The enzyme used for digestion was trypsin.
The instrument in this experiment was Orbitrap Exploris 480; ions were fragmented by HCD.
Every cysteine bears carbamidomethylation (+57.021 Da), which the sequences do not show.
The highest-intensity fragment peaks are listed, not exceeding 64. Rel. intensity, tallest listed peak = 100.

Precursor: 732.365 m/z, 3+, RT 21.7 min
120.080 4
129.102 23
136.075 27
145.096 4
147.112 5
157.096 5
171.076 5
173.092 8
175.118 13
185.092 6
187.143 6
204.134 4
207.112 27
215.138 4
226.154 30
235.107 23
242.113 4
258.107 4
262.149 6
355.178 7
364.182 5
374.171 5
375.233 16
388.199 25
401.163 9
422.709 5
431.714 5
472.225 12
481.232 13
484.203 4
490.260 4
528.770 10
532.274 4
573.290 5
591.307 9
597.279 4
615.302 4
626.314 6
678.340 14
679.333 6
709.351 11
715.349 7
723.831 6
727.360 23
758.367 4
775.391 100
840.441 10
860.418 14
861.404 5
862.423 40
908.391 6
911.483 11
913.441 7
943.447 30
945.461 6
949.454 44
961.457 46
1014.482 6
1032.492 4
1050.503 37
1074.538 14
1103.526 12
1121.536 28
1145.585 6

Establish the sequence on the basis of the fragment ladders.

With m/z 732.365 and charge 3+, the precursor has a neutral mass of 2194.073 Da.

y ladder (C-terminus first), start = water + proton (19.018):
y1 175.118: +156.100 = R
y2 262.149: +87.031 = S
y3 375.233: +113.084 = L/I
y4 490.260: +115.027 = D
y5 591.307: +101.047 = T
y6 678.340: +87.033 = S
y7 775.391: +97.051 = P
y8 862.423: +87.032 = S
y9 949.454: +87.031 = S
y10 1050.503: +101.049 = T
y11 1121.536: +71.033 = A
The gap from the last y ion to the whole peptide (MH+) is 1073.54, which corresponds to a gap, left open

b ions, from the N-terminus, starting at a proton (1.007):
b2 235.107: +234.100 = perhaps A + Y, or F + S, or H + P (order unknown)
b? 860.418: +625.311 = a gap, left open
b? 961.457: +101.039 = T
b? 1074.538: +113.081 = L/I
b? 1145.585: +71.047 = A

Partial sequence: (234.100 Da)(625.311 Da)TLATSSPSTDLSR. Any L could be I.

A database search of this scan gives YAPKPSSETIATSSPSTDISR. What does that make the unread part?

234.100 = YA (calculated 234.100)
625.311 = PKPSSE (calculated 625.307)
Calculated mass 2194.075 Da; observed 2194.073 Da.

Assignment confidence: firm, 99%
What each peak is: 136.075: immonium Y, 145.096: int AT-CO, 157.096: int PS-CO, 173.092: int AT, 175.118: y1, 185.092: int PS, 187.143: int TI-CO, 207.112: a2, 215.138: int TI, 226.154: int PK, 235.107: b2, 262.149: y2, 375.233: y3, 388.199: y7^2, 401.163: int PSSE, 422.709: y8-H2O^2, 431.714: y8^2, 472.225: b9-H2O^2, 481.232: b9^2, 490.260: y4, 528.770: b10-H2O^2, 573.290: b11^2, 591.307: y5, 615.302: b12-NH3^2, 626.314: int PKPSSE, 678.340: y6, 758.367: y7-NH3, 775.391: y7, 860.418: b8, 862.423: y8, 943.447: b9-H2O, 949.454: y9, 961.457: b9, 1032.492: y10-H2O, 1050.503: y10, 1074.538: b10, 1103.526: y11-H2O, 1121.536: y11, 1145.585: b11